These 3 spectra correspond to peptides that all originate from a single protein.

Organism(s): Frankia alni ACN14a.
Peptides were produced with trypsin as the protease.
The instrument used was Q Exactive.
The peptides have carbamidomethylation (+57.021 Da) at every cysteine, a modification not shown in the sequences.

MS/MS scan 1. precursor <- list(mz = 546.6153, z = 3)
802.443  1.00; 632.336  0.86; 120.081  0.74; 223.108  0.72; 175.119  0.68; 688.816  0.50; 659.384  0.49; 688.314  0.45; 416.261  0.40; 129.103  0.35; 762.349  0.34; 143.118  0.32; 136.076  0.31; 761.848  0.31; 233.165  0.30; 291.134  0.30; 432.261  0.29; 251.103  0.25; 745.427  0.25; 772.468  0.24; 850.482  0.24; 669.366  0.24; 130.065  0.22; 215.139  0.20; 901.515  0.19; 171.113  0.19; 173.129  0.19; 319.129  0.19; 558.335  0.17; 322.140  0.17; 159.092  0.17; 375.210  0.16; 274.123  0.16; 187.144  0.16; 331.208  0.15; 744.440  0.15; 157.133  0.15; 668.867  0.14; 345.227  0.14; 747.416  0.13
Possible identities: {"SYAAMAAAVGLSEAAVR": "99%"}
Fragment matches: immonium Y = 136.076; y1 = 175.119; a2 = 223.108; b2 = 251.103; internal-AAM = 274.123; b3 = 322.140; y3 = 345.227; y4 = 416.261; y6 = 632.336; y7 = 745.427; y8 = 802.443; y9 = 901.515

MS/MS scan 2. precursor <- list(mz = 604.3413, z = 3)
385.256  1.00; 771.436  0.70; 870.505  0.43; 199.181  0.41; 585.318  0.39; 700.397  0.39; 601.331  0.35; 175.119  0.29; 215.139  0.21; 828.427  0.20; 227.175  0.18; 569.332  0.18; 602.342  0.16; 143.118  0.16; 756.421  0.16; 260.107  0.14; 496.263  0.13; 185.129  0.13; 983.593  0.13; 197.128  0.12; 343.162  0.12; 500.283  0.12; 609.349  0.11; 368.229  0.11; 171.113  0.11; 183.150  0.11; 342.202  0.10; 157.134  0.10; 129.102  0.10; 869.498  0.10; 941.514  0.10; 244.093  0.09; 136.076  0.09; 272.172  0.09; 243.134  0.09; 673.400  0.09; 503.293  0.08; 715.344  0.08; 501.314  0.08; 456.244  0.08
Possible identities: {"LLDAGVMQIVAVTDPLR": "99%"}
Fragment matches: internal-VA-CO = 143.118; internal-VA = 171.113; y1 = 175.119; a2 = 199.181; b2 = 227.175; internal-DAG = 244.093; internal-MQ = 260.107; b3 = 342.202; internal-DAGV = 343.162; y3-NH3 = 368.229; y3 = 385.256; y4 = 500.283; b6 = 569.332; y5 = 601.331; y6 = 700.397; y7 = 771.436; b8 = 828.427; y8 = 870.505; b9 = 941.514; y9 = 983.593

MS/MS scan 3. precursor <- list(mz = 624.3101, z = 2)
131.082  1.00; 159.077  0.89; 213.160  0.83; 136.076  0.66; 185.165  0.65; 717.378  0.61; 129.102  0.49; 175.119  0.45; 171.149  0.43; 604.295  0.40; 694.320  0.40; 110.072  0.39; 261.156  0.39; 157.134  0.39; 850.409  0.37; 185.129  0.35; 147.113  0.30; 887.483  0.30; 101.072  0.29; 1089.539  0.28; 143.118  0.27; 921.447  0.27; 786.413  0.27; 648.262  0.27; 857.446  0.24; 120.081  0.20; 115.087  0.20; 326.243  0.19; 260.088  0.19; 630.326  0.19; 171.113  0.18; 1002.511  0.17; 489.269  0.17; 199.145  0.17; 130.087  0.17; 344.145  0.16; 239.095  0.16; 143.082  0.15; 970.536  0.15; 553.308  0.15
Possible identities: {"SASDGLLDDINK": "99%"}
Fragment matches: y1-H2O = 129.102; y1-NH3 = 130.087; a2 = 131.082; y1 = 147.113; b2 = 159.077; internal-SDG = 260.088; y2 = 261.156; internal-LDD = 344.145; y4 = 489.269; y5 = 604.295; y6 = 717.378; y8 = 887.483; y9 = 1002.511; y10 = 1089.539

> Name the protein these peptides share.
Transcriptional regulatory protein (FRAAL6025, Q0RD25).

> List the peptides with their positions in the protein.
SASDGLLDDINK (11-22), SYAAMAAAVGLSEAAVR (35-51), LLDAGVMQIVAVTDPLR (57-73).

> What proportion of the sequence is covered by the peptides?
28% of the sequence (46 out of 162 residues).